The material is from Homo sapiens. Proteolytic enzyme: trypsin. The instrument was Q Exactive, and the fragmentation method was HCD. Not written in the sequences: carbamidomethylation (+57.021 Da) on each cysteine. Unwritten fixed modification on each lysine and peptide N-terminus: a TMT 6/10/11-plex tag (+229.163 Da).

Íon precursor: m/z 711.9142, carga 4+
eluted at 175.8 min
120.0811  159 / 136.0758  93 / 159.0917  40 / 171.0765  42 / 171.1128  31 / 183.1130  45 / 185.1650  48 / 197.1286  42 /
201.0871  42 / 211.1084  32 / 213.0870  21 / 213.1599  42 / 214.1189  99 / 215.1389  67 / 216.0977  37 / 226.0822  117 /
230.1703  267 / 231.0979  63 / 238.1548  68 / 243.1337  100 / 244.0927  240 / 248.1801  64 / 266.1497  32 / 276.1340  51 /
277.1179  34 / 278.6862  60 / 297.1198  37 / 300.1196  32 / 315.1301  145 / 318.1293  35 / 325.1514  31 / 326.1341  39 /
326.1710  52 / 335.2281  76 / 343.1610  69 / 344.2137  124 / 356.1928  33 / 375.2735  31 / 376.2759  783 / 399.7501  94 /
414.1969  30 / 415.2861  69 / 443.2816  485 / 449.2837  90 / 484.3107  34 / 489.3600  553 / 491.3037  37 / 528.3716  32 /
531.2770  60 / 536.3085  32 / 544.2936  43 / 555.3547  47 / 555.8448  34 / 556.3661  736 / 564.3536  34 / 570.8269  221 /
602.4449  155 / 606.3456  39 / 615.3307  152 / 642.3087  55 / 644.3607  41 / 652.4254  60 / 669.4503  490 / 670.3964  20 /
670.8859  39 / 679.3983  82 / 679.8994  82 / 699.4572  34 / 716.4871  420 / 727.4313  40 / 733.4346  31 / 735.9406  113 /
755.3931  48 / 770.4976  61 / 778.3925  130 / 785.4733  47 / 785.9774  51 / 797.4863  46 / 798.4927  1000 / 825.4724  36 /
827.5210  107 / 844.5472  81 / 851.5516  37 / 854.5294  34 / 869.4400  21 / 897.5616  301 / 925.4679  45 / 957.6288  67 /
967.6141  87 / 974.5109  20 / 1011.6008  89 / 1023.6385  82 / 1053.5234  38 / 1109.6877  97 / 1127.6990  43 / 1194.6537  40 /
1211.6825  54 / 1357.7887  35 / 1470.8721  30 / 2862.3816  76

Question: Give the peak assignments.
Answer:
  171.1128 internal-AV
  185.1650 internal-VI-CO
  197.1286 internal-LT-H2O
  201.0871 internal-EA
  213.0870 internal-TE-H2O
  213.1599 internal-VI
  214.1189 internal-VN
  215.1389 internal-LT
  216.0977 internal-NE-CO
  226.0822 internal-NE-H2O
  230.1703 intact tag
  231.0979 internal-TE
  243.1337 internal-LE
  244.0927 internal-NE
  297.1198 internal-NEA-H2O
  300.1196 internal-TES-H2O
  315.1301 internal-NEA
  318.1293 internal-TES
  325.1514 internal-EVN-H2O
  343.1610 internal-EVN
  344.2137 b1
  356.1928 internal-IQN
  376.2759 y1
  414.1969 internal-VNEA
  415.2861 a2
  443.2816 b2
  489.3600 y2
  528.3716 a3
  556.3661 b3
  602.4449 y3
  652.4254 b4-NH3
  669.4503 b4
  699.4572 y4-NH3
  716.4871 y4
  770.4976 a5
  798.4927 b5
  827.5210 y5-NH3
  844.5472 y5
  897.5616 b6
  957.6288 y6
  1011.6008 b7
  1127.6990 y8-CH4SO
  1194.6537 b9-NH3
  1211.6825 b9
  1357.7887 y10-CH4SO
  1470.8721 y11-CH4SO

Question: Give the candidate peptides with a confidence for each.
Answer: NVILEVNEAVLTESM[Oxidation]IQNLIK - high

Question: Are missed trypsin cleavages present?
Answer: No.